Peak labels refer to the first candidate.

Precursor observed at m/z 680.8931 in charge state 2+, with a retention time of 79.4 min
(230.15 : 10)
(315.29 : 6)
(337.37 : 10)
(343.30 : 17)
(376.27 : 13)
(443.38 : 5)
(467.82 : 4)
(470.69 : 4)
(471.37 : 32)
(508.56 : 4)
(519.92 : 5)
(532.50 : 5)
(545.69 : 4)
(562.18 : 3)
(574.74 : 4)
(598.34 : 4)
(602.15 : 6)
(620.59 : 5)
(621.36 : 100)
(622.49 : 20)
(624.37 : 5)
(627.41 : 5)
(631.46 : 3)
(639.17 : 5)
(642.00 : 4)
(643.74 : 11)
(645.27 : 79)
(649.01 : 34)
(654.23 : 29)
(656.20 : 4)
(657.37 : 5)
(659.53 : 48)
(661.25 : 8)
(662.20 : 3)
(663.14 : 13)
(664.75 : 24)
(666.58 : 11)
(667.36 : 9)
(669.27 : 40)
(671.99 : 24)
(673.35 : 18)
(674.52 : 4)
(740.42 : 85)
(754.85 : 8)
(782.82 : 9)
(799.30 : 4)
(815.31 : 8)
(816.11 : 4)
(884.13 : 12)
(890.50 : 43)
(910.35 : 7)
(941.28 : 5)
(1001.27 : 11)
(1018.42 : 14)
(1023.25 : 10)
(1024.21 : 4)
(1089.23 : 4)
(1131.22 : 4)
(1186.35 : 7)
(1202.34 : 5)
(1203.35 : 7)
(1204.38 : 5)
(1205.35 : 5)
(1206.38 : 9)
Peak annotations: 621.36 is y5, 740.42 is b5, 890.50 is y8, 471.37 is b2, 671.99 is precursor-H2O++, 622.49 is y5 isotope, 343.30 is b1, 1018.42 is y9, 315.29 is a1, 443.38 is a2
Putative peptide: (tmt)-LQPGDIGIYR
Confidence: firm, 99%
Runners-up: none in contention
Formula: C59[13C]4H102N15[15N]O17; Calculated mass: 1359.7713 Da; Share of listed intensity explained: 38%; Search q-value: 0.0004; Residues whose order the peaks leave open: P3-D5, I6-R10

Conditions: Sample organism: Homo sapiens. Experimental condition: run type: fraction series; material: hiPSC-derived pancreatic endocrine cells and adult pancreatic islets (mixed in TMT pool); extract: basic pH reversed-phase peptide fraction. The protein sample was treated with trypsin for digestion. Instrument = Orbitrap Fusion; fragmentation = CID. Fragments were measured at unit resolution, so match them within 0.5 m/z.